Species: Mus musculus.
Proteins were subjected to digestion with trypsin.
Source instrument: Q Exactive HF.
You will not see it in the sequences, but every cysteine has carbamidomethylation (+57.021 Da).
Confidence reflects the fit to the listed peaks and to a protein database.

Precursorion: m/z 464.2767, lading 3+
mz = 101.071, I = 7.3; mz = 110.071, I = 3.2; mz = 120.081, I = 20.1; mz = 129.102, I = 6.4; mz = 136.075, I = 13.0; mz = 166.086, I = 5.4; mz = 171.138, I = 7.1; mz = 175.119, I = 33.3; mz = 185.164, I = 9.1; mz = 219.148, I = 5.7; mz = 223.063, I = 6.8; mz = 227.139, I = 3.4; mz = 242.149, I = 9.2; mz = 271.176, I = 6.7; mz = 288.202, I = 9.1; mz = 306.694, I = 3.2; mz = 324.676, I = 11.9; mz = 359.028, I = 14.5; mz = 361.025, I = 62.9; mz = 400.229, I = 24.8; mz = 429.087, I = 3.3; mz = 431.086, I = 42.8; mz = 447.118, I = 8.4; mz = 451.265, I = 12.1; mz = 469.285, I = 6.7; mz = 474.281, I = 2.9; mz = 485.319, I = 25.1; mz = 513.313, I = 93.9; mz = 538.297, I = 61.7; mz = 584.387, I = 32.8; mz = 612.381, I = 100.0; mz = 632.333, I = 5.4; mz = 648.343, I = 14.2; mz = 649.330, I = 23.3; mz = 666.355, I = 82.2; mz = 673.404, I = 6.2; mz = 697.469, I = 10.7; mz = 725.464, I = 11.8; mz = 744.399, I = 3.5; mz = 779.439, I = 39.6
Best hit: RAATIVIQSYLR (very strong, 99%)
Molecular formula: C62H107N19O17; Calculated mass: 1389.8092 Da; Mass error: -0.7 ppm; Bonds covered: 8 of 11; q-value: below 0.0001; Protein: Unconventional myosin-Va (Myo5a, Q99104); Taxon: Mus musculus; Observed mass: 1389.808 Da
Marked peaks: 612.381 -> b6, 513.313 -> b5, 666.355 -> y5, 538.297 -> y4, 779.439 -> y6, 175.119 -> y1, 584.387 -> a6, 485.319 -> a5, 400.229 -> b4, 649.330 -> y5-17, 648.343 -> y5-18, 136.075 -> imm. Y, 451.265 -> y3, 324.676 -> y5-18(2+), 725.464 -> b7, 697.469 -> a7, 242.149 -> int IQ, 288.202 -> y2, 101.071 -> imm. Q, 271.176 -> y2-17, 306.694 -> b6(2+)